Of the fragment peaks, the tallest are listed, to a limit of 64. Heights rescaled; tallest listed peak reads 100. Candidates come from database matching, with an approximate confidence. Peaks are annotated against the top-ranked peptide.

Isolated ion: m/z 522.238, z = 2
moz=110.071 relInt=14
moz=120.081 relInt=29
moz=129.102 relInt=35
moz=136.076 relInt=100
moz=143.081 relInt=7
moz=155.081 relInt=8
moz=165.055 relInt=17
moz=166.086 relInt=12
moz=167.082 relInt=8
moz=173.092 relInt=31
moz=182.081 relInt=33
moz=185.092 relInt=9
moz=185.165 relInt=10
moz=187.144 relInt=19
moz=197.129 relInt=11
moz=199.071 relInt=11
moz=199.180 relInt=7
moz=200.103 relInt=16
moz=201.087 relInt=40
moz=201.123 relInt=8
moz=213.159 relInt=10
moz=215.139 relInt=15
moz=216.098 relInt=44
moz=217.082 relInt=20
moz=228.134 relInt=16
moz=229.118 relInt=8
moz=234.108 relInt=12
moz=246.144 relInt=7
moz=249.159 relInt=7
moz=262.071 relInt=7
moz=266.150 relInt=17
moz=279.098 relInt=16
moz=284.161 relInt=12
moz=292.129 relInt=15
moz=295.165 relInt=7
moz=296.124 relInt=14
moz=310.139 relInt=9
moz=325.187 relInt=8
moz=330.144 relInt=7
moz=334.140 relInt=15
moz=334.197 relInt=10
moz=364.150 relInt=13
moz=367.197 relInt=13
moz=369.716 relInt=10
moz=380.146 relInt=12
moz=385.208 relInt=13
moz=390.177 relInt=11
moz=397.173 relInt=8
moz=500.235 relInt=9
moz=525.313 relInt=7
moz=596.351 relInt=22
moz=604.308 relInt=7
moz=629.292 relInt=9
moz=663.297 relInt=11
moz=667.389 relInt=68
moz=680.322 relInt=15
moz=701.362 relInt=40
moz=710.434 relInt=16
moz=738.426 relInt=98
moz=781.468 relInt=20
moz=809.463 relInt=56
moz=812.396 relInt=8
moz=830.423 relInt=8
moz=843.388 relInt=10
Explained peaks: imm Y = 136.076; a2 = 173.092; y1 = 182.081; b2 = 201.087; internal PSV-H2O = 266.150; y2-NH3 = 279.098; internal PSV = 284.161; y2 = 296.124; b3 = 364.150; y3-NH3 = 380.146; internal PSVT = 385.208; y3 = 397.173; b6-H2O = 629.292; y6-NH3 = 663.297; y6 = 680.322; y7 = 843.388
Candidate peptides: {"AEYPSVTNY": "99%"}
PTMs: none | Calculated monoisotopic mass: 1042.4607 Da | Share of listed intensity explained: 30% | Bond coverage: 5 of 8 | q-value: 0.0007 | Source protein: Carbamoyl-phosphate synthase [ammonia], mitochondrial (CPS1, P31327) | Taxon: Homo sapiens | Order not shown by the fragments: A1-E2, P4-V6

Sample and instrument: Source organism: Homo sapiens. HLA-I immunoprecipitation from isolated hepatocytes; peptides eluted with 0.15% TFA, 10 kDa filtered, C18/HLB desalted; nanoLC (50 cm C18, 2 h gradient) on Orbitrap Fusion Lumos, positive mode, DDA with HCD fragmentation. No protease was added before measurement. Data were collected with HCD fragmentation on Orbitrap Fusion Lumos.